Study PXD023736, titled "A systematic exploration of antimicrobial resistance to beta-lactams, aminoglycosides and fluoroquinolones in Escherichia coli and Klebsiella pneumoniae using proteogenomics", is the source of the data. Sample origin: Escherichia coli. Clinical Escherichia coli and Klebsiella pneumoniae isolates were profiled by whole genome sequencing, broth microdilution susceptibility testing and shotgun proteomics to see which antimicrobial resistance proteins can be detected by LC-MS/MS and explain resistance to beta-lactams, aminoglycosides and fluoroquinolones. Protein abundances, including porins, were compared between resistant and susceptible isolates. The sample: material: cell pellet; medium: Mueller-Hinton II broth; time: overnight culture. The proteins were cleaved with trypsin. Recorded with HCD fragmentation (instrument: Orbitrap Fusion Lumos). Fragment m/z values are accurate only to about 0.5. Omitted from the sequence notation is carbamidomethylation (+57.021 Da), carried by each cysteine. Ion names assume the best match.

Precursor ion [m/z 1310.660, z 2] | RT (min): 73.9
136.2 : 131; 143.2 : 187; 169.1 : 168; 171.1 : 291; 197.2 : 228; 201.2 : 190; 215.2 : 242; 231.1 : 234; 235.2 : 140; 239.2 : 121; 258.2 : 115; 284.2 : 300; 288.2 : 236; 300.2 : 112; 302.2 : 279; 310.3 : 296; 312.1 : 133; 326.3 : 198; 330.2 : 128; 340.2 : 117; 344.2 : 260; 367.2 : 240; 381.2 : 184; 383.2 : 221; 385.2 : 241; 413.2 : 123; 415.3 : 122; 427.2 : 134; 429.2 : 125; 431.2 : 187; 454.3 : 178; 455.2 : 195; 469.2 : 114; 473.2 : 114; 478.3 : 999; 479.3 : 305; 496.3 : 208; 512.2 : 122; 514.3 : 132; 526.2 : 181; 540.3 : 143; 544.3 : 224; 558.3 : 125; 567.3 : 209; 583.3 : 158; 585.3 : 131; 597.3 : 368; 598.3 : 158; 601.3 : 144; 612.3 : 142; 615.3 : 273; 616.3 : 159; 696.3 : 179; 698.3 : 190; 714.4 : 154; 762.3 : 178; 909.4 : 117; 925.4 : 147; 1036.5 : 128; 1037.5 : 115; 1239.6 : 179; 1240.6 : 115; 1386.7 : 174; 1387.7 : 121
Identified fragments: 136.2 is imm Y, 143.2 is a2, 171.1 is b2, 284.2 is b3, 310.3 is y2, 367.2 is b4-H2O, 381.2 is y3, 385.2 is b4, 478.3 is y4, 479.3 is y4 isotope, 496.3 is b5-H2O, 514.3 is b5, 567.3 is b6-H2O, 585.3 is b6, 597.3 is y5-H2O, 615.3 is y5, 696.3 is b7-H2O, 714.4 is b7, 762.3 is y6, 1386.7 is b13-H2O, 1387.7 is b13-H2O isotope
Potential peptides:
#1 GLLTEAELDDIFSVQNLM[Oxidation]HPAYK	high
Mods: oxidation on M18
Elemental formula: C117H182N28O38S
Calculated monoisotopic mass: 2619.2891 Da
Bond coverage: 11 of 22
Protein's organism: Escherichia coli
Order not shown by the fragments: G1-L2, L8-L17, Y22-K23